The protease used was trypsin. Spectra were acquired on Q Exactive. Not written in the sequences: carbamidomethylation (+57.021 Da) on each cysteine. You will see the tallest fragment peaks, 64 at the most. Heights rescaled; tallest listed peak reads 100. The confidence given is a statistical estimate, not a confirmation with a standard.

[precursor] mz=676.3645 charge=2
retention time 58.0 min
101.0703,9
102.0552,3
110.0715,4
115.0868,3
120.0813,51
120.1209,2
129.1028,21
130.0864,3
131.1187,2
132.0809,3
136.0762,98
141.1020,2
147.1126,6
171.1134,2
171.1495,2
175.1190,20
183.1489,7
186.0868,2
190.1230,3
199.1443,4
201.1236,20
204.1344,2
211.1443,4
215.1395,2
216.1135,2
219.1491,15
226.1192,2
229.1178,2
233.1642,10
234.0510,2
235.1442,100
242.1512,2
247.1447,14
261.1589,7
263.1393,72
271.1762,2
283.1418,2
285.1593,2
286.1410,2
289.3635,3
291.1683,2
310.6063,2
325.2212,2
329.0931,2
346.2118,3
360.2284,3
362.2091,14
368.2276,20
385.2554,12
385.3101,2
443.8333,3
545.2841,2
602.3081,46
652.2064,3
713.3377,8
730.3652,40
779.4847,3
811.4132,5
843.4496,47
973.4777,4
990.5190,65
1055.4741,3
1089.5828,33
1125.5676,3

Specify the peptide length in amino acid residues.
Residue count: 11.

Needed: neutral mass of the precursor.
1350.714 Da [(m/z − 1.00728) × 2].

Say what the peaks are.
235.1442,a2
136.0762,Imm-Y
263.1393,b2
990.5190,y8
120.0813,Imm-F
843.4496,y7
602.3081,y5
730.3652,y6
1089.5828,y9
368.2276,y3-NH3
175.1190,y1
219.1491,int VF-CO
362.2091,b3
247.1447,int VF
385.2554,y3
233.1642,int FL-CO
101.0703,Imm-Q
713.3377,y6-NH3
183.1489,int PL-CO
261.1589,int FL
199.1443,int VV
211.1443,int PL
360.2284,int VFL
346.2118,int VVF
545.2841,y4
171.1495,int VV-CO
242.1512,int LQ
186.0868,int QG
271.1762,y2-NH3

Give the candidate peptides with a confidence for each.
YVVFLQGCPLR
P(correct): 0.99

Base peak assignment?
Identity of m/z 235.1442: a2 - the first 2 residues (YV), charge 1+, minus CO.